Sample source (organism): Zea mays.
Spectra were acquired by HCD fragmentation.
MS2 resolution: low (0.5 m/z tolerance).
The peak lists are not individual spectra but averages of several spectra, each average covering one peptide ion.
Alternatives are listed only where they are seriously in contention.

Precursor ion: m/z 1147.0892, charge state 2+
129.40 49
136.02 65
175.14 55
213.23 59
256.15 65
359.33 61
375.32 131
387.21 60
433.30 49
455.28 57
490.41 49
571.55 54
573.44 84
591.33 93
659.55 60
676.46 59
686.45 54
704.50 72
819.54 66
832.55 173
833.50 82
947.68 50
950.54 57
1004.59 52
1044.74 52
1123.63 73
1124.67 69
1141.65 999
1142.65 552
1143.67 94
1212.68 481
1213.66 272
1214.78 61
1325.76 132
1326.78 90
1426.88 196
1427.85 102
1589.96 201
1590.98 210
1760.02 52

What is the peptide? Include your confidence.
DTGIFGIYTIAPPDTLQDLSR
Confidence: firm

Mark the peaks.
175.14 → y1
375.32 → y3
490.41 → y4
832.55 → y7
947.68 → y8
1044.74 → y9
1141.65 → y10
571.55 → y10(2+)
1212.68 → y11
1325.76 → y12
1426.88 → y13
1589.96 → y14
1760.02 → y16
387.21 → b4
591.33 → b6
704.50 → b7
1123.63 → y10-18
256.15 → b3-18
573.44 → b6-18
686.45 → b7-18
950.54 → b9-18
359.33 → a4
676.46 → a7
136.02 → Y immonium
833.50 → y7 isotope
1142.65 → y10 isotope
1213.66 → y11 isotope
1326.78 → y12 isotope
1427.85 → y13 isotope
1590.98 → y14 isotope

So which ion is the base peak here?
At m/z 1141.65: y10, corresponding to the last 10 residues (PPDTLQDLSR), charge 1+.

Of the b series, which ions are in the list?
b4, b6 and b7.

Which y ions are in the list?
y1, y3, y4, y7, y8, y9, y10, y11, y12, y13, y14 and y16.